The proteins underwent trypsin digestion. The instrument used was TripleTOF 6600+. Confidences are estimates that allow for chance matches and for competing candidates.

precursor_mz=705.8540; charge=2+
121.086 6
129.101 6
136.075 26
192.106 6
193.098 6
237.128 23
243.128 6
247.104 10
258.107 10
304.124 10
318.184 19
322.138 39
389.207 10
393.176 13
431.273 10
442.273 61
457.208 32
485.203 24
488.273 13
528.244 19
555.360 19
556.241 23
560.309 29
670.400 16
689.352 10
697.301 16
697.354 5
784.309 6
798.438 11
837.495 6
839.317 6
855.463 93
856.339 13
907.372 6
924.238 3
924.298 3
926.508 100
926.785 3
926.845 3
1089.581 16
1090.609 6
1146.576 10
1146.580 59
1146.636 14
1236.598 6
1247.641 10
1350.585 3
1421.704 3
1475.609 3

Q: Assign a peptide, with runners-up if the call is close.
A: YTGYAGQDLPGLR
Estimated probability: 0.99
Competing matches: none

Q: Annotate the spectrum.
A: 926.508 y(9), 855.463 y(8), 442.273 y(4), 1146.580 y(11), 322.138 b(3), 457.208 a(4), 136.075 imm. Y, 485.203 b(4), 237.128 a(2), 556.241 b(5), 528.244 a(5), 555.360 y(5), 670.400 y(6), 1089.581 y(10), 393.176 int TGYA, 856.339 b(8), 798.438 y(7), 1247.641 y(12), 247.104 b(2)-H2O, 304.124 b(3)-H2O, 839.317 b(8)-NH3, 1236.598 b(12), 697.354 prec-NH3²⁺

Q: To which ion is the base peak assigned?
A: The signal at m/z 926.508 corresponds to y(9), namely the last 9 residues (AGQDLPGLR), charge 1+.

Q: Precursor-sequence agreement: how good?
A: Computed m/z 705.8542, giving -0.3 ppm error.